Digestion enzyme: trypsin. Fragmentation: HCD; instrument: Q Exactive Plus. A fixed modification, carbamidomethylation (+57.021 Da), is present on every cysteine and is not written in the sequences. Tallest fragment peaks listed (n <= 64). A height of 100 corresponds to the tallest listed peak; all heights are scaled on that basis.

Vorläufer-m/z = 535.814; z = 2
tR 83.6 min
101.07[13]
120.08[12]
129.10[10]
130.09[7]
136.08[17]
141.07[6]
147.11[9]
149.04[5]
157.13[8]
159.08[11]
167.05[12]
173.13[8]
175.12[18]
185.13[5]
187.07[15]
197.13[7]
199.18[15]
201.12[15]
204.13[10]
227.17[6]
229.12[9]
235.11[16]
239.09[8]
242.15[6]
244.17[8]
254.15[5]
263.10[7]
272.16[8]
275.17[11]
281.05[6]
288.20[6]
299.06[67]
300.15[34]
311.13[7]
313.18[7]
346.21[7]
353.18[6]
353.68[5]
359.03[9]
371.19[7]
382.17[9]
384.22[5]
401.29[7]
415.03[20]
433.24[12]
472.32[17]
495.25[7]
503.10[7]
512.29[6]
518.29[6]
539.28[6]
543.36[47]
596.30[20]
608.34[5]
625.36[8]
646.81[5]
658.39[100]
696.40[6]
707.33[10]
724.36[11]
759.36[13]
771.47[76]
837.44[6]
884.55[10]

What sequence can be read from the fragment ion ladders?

Since the precursor at m/z 535.814 has charge 2+, its neutral mass is 1069.613 Da.

Stepping through the y ions from the C-terminus, beginning from water plus a proton (19.018):
y1 175.12: +156.10 = R
y2 288.20: +113.08 = L/I
y3 401.29: +113.09 = L/I
y4 472.32: +71.03 = A
y5 543.36: +71.04 = A
y6 658.39: +115.03 = D
y7 771.47: +113.08 = L/I
y8 884.55: +113.08 = L/I
Delta (MH+ - last y): 186.07 = a gap consistent with W, or A + D, or E + G

b series | from N-terminus | start H+ (1.007):
b? 187.07: +186.06 = a gap consistent with W, or A + D, or E + G
b? 300.15: +113.08 = L/I

Together the steps give [186.06 Da]LLDAALLR, with each open stretch written as its mass. L stands for leucine or isoleucine, which have the same mass.

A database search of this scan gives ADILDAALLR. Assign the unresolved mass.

186.06 Da is AD, whose residues add up to 186.064.
Calculated mass 1069.613 Da; observed 1069.613 Da.

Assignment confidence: 99%
Ion assignments: 157.13 (AL-CO internal) | 159.08 (a2) | 175.12 (y1) | 185.13 (AL internal) | 187.07 (b2) | 199.18 (IL-CO internal) | 201.12 (DI-CO internal) | 227.17 (IL internal) | 229.12 (DI internal) | 272.16 (a3) | 288.20 (y2) | 300.15 (b3) | 371.19 (LDAA internal) | 401.29 (y3) | 472.32 (y4) | 543.36 (y5) | 658.39 (y6) | 771.47 (y7) | 884.55 (y8)